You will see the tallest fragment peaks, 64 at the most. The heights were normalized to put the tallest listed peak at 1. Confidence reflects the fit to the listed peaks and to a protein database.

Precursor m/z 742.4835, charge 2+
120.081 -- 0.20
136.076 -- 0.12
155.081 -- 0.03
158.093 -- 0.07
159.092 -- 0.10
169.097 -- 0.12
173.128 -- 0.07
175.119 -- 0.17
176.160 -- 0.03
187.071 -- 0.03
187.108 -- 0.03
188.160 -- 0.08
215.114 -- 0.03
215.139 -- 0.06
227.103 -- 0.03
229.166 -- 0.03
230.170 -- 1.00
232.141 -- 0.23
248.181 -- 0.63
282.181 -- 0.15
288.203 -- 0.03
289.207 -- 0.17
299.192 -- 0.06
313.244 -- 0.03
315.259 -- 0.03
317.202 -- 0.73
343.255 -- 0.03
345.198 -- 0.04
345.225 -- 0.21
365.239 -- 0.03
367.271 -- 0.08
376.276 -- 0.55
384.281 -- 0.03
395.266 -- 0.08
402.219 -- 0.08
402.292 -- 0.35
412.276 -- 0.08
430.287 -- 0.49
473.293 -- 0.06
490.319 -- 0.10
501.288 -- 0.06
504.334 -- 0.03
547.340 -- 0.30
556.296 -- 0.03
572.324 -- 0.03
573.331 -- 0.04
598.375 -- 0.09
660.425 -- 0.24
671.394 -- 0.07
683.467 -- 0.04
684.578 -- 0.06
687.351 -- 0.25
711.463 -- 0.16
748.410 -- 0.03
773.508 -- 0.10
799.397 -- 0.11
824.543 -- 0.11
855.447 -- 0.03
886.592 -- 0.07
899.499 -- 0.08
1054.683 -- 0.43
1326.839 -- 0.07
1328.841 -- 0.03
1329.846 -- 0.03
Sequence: [TMT6plex]-SIPALLLGNK[TMT6plex]
Estimated confidence: secure, 99%
Modified residues: a TMT 6/10/11-plex tag on the N-terminus and a TMT 6/10/11-plex tag on K10
Formula: C63[13C]8H124N14[15N]2O17
Calculated mass: 1482.9539 Da
Mass error: -1.0 ppm
Matched intensity: 60%
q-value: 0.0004
From protein: Ras-like protein family member 12 (RASL12, Q9NYN1)
Position in protein: 126-135
Measured neutral mass: 1482.952 Da
Order taken from the database: P3-A4
Ion assignments: {"169.097": "PA internal", "230.170": "tag ion", "282.181": "IPA internal", "289.207": "a1+", "317.202": "b1+", "376.276": "y1+", "395.266": "IPAL internal", "402.292": "a2+", "412.276": "b2-H2O+", "430.287": "b2+", "473.293": "y2-NH3+", "490.319": "y2+", "547.340": "y3+", "598.375": "b4+", "660.425": "y4+", "683.467": "a5+", "711.463": "b5+", "773.508": "y5+", "824.543": "b6+", "886.592": "y6+", "1054.683": "y8+"}

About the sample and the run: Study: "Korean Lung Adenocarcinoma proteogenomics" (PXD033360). Derived from Homo sapiens. Proteolysis: trypsin. The measurements used Q Exactive as the mass spectrometer and HCD for fragmentation.